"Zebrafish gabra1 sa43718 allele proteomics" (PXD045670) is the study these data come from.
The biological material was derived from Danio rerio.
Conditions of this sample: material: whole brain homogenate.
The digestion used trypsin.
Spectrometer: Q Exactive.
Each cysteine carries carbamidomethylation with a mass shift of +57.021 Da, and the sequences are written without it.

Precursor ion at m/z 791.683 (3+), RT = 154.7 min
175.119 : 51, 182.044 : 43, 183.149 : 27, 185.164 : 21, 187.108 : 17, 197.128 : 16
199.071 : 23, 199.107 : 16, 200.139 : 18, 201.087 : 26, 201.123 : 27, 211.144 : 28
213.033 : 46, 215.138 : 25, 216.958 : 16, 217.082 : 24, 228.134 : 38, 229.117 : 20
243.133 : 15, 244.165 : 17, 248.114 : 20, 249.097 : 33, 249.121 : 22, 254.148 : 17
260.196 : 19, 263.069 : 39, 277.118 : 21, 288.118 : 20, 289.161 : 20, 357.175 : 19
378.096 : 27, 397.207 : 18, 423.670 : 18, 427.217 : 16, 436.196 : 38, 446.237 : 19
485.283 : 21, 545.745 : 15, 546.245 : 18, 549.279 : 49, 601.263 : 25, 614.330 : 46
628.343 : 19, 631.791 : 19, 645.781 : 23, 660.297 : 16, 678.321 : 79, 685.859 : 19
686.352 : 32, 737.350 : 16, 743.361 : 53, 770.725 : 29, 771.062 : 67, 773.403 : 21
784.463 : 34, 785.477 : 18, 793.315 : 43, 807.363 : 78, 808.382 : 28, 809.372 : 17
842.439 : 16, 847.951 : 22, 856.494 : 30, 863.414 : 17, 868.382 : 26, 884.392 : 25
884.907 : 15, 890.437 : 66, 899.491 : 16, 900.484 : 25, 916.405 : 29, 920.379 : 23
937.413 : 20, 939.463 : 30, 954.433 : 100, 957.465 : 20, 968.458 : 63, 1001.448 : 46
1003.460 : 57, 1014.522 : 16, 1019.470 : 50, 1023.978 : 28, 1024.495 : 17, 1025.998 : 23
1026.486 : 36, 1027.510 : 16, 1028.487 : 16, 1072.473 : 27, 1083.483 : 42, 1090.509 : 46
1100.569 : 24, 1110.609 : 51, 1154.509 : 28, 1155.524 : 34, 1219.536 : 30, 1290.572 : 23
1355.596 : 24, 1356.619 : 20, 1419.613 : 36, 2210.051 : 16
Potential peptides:
  DM[+15.9949]DASRTPLSEAEFEEIM[+15.9949]NR: 0.99
Formula: C96H153N27O39S2 | Explained intensity: 40% | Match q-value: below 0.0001 | Protein: Cleavage and polyadenylation specificity factor subunit 6 (cpsf6, Q6NWC6) | Position in protein: 394-413 | Species: Danio rerio | Order not fixed by the main ion series: D1-M2, A4-T7, P8-L9
Fragment matches:
175.119	y1
199.071	b2-64
263.069	b2
288.118	internal SEA
289.161	y2
378.096	b3
427.217	internal PLSE
436.196	y3
485.283	y4-64
545.745	b10^2
546.245	b10^2 isotope
549.279	y4
601.263	b11-18^2
645.781	b12^2
678.321	y5
793.315	b7
807.363	y6
890.437	y7-64
937.413	y7-17
954.433	y7
1003.460	b9
1026.486	b10-64
1072.473	b10-18
1083.483	y8
1090.509	y9-64
1154.509	y9
1155.524	b11-64
1219.536	b11
1290.572	b12
1355.596	b13-64
1419.613	b13